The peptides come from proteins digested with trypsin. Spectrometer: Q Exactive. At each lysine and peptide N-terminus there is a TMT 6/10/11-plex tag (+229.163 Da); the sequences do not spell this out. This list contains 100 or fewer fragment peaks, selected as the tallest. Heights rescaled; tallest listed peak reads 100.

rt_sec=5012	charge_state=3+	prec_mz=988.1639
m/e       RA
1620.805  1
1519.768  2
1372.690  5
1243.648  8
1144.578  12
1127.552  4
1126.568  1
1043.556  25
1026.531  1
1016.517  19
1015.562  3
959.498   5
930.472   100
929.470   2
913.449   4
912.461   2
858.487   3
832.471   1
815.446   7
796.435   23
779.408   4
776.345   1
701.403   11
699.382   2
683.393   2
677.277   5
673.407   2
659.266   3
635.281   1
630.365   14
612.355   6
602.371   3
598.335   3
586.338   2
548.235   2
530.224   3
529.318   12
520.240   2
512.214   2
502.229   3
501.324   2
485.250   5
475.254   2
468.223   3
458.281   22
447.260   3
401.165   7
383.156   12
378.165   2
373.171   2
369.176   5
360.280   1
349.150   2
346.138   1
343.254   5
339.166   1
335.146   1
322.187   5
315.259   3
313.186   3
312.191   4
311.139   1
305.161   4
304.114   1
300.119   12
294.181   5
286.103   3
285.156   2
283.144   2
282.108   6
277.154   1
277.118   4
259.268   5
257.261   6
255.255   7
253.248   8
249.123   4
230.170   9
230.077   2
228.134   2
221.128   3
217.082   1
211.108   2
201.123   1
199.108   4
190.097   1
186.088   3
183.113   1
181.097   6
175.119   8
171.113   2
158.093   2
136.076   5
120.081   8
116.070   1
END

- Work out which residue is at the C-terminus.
  Arginine, symbol R.

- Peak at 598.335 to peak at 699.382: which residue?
  With a residue mass of 101.048, threonine (T) matches the gap of 101.047.

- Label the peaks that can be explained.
  175.119 is y1 +R, 322.187 is y2 +F, 485.250 is y3 +Y, 598.335 is y4 +L, 699.382 is y5 +T, 796.435 is y6 +P, 959.498 is y7 +Y, 1016.517 is y8 +G, 1144.578 is y9 +Q, 1243.648 is y10 +V, 1372.690 is y11 +E, 1519.768 is y12 +F, 1620.805 is y13 +T, 343.254 is b1 +L, 458.281 is b2 +D, 529.318 is b3 +A, 630.365 is b4 +T, 701.403 is b5 +A, 815.446 is b6 +N, 930.472 is b7 +D, 1043.556 is b8 +I, 158.093 is y1-NH3, 305.161 is y2-NH3, 468.223 is y3-NH3, 779.408 is y6-NH3, 1126.568 is y9-H2O, 1127.552 is y9-NH3, 612.355 is b4-H2O, 683.393 is b5-H2O, 912.461 is b7-H2O, 913.449 is b7-NH3, 1026.531 is b8-NH3, 315.259 is a1, 501.324 is a3, 602.371 is a4, 673.407 is a5, 1015.562 is a8, 171.113 is int. PT-CO, 181.097 is int. PT-H2O, 186.088 is int. AN, 199.108 is int. PT, 217.082 is int. DT, 221.128 is int. TF-CO, 228.134 is int. VQ, 230.077 is int. ND, 249.123 is int. TF, 277.118 is int. FE, 277.154 is int. LY, 282.108 is int. PSD-H2O, 283.144 is int. YF-CO, 285.156 is int. VQG, 286.103 is int. SDT-H2O, 294.181 is int. PTL-H2O, 300.119 is int. PSD, 304.114 is int. SDT, 311.139 is int. YF, 312.191 is int. PTL, 349.150 is int. QGY, 378.165 is int. TFE, 401.165 is int. PSDT, 475.254 is int. YPTL, 548.235 is int. PSDTF, 677.277 is int. PSDTFE, 120.081 is immonium F, 136.076 is immonium Y, 230.170 is cleaved tag

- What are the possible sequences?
  LDATANDIPSDTFEVQGYPTLYFR
Confidence: confident, 99%

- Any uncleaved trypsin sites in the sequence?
  Missed sites: 0.